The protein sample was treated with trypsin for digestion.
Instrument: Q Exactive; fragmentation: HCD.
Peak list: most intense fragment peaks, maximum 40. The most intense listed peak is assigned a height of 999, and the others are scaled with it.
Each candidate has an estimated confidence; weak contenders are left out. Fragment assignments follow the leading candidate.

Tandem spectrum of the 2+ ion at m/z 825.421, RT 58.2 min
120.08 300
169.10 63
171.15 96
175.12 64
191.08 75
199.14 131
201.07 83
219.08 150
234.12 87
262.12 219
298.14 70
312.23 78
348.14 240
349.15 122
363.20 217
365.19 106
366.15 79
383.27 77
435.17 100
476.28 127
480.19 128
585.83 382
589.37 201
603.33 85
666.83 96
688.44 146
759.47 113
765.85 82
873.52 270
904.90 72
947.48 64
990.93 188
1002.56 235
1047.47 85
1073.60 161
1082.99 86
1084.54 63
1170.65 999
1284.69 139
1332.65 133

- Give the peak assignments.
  {"120.08": "immonium F", "169.10": "int(PA)", "175.12": "y1+", "191.08": "a2+", "201.07": "b2-H2O+", "219.08": "b2+", "234.12": "int(FN-CO)", "262.12": "int(FN)", "298.14": "int(PAE)", "348.14": "b3-H2O+", "349.15": "int(SFN)", "363.20": "y3+", "366.15": "b3+", "476.28": "y4+", "480.19": "b4+", "585.83": "y11++", "589.37": "y5+", "688.44": "y6+", "759.47": "y7+", "873.52": "y8+", "1002.56": "y9+", "1073.60": "y10+", "1170.65": "y11+", "1284.69": "y12+"}

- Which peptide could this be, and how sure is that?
  MSFNPAENAVLLSTR [almost certain, 99%]
Likely co-fragmented peptide: VVIALGDFMSAQC[+57.0215]HAC[+57.0215]IGGTNVR, 3+, precursor 826.07. Ions: b2+ 199.14, b3+ 312.23, b4+ 383.27, y9+ 947.48, y10+ 1084.54